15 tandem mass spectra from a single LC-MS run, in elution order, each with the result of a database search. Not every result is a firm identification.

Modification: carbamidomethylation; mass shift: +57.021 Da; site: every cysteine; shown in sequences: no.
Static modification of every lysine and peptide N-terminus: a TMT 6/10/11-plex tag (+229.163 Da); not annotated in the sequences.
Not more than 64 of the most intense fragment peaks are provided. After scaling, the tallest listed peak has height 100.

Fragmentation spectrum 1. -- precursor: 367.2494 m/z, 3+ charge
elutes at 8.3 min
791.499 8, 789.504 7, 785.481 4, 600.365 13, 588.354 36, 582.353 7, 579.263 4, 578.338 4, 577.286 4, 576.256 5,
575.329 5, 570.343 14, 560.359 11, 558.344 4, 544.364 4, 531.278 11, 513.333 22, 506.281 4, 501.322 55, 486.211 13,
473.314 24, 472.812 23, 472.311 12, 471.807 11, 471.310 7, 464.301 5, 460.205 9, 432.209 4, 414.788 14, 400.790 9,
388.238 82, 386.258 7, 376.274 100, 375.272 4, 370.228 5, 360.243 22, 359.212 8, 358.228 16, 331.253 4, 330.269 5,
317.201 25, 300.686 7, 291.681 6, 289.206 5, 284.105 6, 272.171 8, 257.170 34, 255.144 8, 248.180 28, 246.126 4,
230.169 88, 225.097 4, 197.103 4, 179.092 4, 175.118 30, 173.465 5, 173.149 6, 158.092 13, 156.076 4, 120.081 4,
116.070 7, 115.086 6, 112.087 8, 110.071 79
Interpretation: none found
Neutral mass: 1098.726 Da

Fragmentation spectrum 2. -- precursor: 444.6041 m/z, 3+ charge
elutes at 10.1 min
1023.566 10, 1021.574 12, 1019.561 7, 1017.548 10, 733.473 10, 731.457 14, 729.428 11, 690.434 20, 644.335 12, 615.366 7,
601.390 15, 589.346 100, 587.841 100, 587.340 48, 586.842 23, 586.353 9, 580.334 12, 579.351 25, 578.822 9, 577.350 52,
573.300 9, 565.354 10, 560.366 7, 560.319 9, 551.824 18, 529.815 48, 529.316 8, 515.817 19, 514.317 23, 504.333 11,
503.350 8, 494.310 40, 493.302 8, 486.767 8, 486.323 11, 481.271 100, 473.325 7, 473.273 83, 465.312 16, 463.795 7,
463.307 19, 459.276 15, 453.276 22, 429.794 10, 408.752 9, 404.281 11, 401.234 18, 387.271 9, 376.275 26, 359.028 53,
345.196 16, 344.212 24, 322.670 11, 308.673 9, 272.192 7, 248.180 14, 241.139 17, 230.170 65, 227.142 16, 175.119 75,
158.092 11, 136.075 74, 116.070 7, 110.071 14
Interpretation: DGKGEIVR [tentative]
Neutral mass: 1330.790 Da
Interpreted peaks: y_1-NH3 (158.092) | y_1 (175.119) | intact tag (230.170) | b_1 (345.196) | y_3 (387.271) | b_4^2 (408.752) | b_5^2 (473.273) | y_7^2 (494.310) | b_6^2 (529.815) | b_7^2 (579.351)

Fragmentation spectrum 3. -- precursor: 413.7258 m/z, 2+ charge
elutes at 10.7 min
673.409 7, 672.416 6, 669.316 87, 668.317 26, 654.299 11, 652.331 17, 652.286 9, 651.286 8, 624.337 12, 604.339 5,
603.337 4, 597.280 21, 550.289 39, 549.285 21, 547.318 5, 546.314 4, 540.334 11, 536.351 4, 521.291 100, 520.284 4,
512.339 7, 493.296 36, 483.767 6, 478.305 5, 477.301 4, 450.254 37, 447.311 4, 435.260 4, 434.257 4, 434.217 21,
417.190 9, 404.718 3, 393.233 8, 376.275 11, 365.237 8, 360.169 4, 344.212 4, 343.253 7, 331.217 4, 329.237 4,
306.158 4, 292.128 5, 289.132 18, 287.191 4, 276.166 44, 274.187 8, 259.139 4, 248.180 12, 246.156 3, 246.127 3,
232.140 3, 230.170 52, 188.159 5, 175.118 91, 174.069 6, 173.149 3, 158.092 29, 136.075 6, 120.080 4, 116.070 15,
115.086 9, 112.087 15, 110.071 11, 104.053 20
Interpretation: no peptide assigned
Neutral mass: 825.437 Da

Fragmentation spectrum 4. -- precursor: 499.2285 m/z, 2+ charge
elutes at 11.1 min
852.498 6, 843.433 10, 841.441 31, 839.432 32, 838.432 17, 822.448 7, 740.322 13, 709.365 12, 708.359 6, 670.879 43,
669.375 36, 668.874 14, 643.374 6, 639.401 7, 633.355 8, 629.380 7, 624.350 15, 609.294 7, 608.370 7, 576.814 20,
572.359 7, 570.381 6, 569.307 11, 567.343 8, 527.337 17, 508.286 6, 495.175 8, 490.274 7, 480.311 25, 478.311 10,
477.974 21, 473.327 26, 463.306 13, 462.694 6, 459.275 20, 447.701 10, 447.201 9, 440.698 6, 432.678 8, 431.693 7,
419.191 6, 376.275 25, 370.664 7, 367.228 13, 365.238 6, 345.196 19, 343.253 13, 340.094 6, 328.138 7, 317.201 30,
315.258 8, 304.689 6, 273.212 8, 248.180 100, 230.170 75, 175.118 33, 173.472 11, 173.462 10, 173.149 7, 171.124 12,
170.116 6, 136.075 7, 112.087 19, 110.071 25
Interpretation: unassigned
Neutral mass: 996.442 Da

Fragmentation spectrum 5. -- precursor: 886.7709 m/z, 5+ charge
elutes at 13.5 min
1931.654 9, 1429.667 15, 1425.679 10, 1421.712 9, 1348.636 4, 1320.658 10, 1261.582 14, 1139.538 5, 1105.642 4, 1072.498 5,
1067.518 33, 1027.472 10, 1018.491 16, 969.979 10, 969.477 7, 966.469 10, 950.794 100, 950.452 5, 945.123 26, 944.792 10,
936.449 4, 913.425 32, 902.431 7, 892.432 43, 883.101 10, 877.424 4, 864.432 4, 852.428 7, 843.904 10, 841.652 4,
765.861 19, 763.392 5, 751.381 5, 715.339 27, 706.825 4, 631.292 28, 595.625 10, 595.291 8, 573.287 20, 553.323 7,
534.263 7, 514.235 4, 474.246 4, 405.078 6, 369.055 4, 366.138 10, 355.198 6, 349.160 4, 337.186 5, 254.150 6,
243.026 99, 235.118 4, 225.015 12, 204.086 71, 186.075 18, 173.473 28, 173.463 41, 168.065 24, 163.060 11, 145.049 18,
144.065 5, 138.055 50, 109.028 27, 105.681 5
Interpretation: none found
Neutral mass: 4428.818 Da

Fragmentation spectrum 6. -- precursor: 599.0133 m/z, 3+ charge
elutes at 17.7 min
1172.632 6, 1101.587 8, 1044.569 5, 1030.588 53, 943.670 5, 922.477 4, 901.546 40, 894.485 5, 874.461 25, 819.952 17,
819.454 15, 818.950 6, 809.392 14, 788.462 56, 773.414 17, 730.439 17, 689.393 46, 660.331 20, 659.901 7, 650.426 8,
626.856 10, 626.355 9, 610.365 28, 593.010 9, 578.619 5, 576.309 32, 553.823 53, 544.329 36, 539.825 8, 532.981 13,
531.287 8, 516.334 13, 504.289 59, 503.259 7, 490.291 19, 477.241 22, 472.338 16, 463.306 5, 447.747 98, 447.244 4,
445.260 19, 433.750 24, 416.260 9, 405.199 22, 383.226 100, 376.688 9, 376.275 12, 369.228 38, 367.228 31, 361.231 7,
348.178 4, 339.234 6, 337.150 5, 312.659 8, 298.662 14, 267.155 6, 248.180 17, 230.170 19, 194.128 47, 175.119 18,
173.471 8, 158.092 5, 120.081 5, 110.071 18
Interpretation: unidentified
Neutral mass: 1794.018 Da

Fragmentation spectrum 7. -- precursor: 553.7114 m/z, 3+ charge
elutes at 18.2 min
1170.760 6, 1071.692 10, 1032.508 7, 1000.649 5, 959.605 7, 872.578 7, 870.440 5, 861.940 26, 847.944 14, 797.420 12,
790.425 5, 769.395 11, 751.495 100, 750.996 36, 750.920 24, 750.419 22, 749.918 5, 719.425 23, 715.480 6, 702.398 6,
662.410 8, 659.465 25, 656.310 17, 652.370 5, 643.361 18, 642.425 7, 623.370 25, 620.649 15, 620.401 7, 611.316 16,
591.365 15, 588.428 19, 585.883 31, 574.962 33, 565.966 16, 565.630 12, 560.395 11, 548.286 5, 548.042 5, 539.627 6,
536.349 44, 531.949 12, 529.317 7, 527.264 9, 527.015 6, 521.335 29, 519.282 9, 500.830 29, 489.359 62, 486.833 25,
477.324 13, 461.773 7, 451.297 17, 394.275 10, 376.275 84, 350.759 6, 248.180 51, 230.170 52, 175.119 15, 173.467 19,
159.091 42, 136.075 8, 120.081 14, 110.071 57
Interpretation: no peptide assigned
Neutral mass: 1658.112 Da

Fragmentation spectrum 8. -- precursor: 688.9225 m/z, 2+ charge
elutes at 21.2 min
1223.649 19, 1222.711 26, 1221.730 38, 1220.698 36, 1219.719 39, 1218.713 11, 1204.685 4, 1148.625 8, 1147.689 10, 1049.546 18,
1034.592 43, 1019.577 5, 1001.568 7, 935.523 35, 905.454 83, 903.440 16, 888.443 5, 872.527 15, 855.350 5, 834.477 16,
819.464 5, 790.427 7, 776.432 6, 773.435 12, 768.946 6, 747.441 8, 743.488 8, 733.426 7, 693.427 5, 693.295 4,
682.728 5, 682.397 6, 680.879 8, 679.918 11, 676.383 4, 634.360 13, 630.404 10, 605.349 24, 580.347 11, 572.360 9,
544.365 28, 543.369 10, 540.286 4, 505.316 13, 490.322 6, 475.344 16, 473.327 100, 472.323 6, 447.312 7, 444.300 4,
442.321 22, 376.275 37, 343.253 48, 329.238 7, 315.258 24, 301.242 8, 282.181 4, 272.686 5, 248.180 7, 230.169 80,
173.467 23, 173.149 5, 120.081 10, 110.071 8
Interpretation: LTVLSSGNK [tentative]
Neutral mass: 1375.830 Da
Interpreted peaks: intact tag (230.169) | a_1 (315.258) | b_1 (343.253) | y_1 (376.275) | b_2 (444.300) | y_2 (490.322) | b_3 (543.369) | y_4 (634.360) | p-H2O^2 (679.918) | b_5 (743.488) | y_6 (834.477) | b_8 (1001.568) | y_8 (1034.592)

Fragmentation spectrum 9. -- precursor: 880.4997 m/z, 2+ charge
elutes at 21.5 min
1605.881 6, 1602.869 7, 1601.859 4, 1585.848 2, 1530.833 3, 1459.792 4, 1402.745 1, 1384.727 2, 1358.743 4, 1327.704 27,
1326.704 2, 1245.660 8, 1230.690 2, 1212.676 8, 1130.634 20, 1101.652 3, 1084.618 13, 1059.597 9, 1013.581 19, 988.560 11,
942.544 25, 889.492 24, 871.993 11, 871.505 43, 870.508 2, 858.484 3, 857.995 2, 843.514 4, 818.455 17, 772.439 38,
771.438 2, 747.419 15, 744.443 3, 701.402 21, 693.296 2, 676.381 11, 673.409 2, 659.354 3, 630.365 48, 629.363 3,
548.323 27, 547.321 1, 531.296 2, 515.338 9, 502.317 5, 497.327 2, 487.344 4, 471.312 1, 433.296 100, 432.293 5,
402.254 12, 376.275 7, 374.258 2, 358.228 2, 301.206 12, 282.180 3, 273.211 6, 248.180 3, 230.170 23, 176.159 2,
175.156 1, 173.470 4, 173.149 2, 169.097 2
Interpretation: no confident match
Neutral mass: 1758.985 Da

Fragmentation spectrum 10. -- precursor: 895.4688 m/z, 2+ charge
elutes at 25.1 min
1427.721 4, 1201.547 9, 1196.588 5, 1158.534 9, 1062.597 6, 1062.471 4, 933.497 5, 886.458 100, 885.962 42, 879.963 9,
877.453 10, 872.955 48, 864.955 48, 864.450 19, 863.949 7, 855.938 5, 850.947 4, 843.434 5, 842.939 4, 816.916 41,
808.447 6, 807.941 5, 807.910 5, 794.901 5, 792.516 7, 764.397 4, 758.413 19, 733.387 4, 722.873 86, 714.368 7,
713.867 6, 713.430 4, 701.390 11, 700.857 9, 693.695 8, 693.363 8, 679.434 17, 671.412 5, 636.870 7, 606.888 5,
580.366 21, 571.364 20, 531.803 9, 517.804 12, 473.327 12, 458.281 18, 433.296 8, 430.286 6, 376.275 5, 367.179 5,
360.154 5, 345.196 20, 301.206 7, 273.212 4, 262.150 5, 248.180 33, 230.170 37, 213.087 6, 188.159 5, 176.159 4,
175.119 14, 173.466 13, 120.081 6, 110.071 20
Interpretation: no confident match
Neutral mass: 1788.923 Da

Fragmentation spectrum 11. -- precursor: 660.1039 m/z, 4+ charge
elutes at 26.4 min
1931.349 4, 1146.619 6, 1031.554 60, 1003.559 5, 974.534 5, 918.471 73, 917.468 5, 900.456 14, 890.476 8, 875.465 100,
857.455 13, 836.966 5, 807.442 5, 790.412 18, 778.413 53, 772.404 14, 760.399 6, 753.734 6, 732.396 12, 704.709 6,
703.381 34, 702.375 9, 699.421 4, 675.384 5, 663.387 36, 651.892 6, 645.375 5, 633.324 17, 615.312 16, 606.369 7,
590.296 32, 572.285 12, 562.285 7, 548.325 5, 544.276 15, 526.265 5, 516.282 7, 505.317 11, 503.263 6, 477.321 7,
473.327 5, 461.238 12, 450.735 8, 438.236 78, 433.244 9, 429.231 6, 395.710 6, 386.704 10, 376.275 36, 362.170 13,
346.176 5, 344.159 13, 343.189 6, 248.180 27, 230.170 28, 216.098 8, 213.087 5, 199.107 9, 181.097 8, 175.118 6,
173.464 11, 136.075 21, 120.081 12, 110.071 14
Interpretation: unidentified
Neutral mass: 2636.386 Da

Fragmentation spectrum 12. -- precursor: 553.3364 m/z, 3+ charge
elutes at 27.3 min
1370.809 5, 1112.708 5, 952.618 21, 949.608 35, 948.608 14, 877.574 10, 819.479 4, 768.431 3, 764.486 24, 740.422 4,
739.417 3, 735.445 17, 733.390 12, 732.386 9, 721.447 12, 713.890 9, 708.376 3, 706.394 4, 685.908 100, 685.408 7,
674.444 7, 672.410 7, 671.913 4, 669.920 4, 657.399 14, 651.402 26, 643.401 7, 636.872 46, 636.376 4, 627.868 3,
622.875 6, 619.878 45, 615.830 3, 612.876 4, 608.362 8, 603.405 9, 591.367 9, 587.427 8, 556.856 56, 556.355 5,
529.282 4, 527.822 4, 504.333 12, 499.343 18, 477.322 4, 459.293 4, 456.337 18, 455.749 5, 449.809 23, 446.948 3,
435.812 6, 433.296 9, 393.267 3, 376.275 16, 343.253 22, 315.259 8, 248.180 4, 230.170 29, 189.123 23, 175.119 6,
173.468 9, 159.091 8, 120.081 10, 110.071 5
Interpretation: no reliable match
Neutral mass: 1656.987 Da

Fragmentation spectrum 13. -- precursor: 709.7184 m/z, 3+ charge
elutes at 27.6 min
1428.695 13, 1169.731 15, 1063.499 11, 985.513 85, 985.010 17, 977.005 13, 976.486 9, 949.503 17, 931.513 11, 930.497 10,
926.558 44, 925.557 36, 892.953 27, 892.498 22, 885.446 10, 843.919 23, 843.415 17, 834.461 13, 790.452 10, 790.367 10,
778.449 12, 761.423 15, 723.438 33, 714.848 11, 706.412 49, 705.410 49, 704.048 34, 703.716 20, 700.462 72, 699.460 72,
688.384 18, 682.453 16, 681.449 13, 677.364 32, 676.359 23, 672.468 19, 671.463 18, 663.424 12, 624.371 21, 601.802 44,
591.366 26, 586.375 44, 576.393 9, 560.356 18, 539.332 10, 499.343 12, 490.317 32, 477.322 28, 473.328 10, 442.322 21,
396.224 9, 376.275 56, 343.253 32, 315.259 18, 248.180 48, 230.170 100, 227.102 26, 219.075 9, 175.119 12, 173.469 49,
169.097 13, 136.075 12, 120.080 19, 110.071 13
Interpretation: no reliable match
Neutral mass: 2126.133 Da

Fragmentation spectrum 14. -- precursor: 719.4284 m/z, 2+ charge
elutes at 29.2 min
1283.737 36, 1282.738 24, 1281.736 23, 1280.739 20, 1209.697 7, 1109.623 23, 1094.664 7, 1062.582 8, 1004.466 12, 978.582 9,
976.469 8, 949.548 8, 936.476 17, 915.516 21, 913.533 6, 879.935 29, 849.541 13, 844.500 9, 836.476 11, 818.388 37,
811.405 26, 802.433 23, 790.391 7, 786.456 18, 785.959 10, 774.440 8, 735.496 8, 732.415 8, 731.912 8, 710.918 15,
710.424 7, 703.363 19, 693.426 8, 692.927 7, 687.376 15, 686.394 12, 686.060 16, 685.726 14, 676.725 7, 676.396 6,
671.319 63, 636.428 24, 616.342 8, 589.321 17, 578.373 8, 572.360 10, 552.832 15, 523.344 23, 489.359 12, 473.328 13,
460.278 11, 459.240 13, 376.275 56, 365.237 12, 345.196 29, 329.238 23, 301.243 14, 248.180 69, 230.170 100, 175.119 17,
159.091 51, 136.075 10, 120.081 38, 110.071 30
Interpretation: no reliable match
Neutral mass: 1436.842 Da

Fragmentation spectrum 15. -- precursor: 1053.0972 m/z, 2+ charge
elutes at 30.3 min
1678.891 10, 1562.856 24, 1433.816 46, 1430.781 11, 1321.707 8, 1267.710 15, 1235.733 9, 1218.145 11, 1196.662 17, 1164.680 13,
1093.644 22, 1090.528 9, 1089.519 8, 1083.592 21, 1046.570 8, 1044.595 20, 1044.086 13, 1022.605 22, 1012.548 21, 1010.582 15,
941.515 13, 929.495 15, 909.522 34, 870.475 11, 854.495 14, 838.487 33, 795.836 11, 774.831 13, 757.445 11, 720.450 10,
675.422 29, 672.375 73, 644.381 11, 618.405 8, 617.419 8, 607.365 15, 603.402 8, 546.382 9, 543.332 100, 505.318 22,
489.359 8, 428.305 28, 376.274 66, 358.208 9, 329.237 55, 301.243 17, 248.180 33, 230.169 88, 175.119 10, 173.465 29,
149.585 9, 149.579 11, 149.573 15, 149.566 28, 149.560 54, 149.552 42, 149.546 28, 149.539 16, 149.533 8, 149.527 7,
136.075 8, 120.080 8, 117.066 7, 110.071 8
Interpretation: none found
Neutral mass: 2104.180 Da

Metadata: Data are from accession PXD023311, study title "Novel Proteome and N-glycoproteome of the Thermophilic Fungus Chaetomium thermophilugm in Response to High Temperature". The sample was prepared from Thermochaetoides thermophila. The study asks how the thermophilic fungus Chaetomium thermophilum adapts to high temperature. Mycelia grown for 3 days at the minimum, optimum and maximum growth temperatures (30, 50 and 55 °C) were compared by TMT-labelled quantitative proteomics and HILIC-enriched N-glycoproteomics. The sample: strain: CGMCC 3.17990; material: mycelium; medium: CCM medium; time: 3 days growth; temperature: 30, 50 and 55 °C mixed in one TMT set; fraction: 16. Cleavage enzyme: trypsin. Measured on Q Exactive Plus (HCD).